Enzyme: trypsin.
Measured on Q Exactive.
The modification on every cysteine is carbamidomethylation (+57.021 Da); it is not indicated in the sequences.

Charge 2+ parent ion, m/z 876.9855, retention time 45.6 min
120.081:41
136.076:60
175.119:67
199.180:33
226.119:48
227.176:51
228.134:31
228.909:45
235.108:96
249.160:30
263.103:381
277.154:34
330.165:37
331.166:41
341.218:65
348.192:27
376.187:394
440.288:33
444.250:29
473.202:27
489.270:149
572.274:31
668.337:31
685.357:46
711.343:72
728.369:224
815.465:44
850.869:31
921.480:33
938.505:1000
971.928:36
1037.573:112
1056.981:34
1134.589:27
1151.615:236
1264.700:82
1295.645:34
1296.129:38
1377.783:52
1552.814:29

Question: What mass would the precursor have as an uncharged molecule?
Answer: The neutral mass is 1751.956 Da, from (m/z − 1.00728) × 2.

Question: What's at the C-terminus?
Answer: Arginine, written R.

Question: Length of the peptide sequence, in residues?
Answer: The peptide is 15 residues long.

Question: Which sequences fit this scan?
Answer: DFILLNVPIPQEQAR, probability 99%

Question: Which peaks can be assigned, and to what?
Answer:
y8	938.505
b3	376.187
b2	263.103
y10	1151.615
y6	728.369
b4	489.270
y9	1037.573
a2	235.108
y11	1264.700
y6-NH3	711.343
y1	175.119
int(LLN)	341.218
y12	1377.783
int(IL)	227.176
int(PQ)	226.119
b7	815.465
F immonium	120.081
int(LLNV)	440.288
int(IL-CO)	199.180
y8-NH3	921.480
int(LN)	228.134
y10-NH3	1134.589
a3	348.192

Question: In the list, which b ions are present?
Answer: b2, b3, b4 and b7.

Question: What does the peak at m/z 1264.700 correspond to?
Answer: m/z: 1264.700 | Ion: y11 | Description: the last 11 residues (LNVPIPQEQAR), charge 1+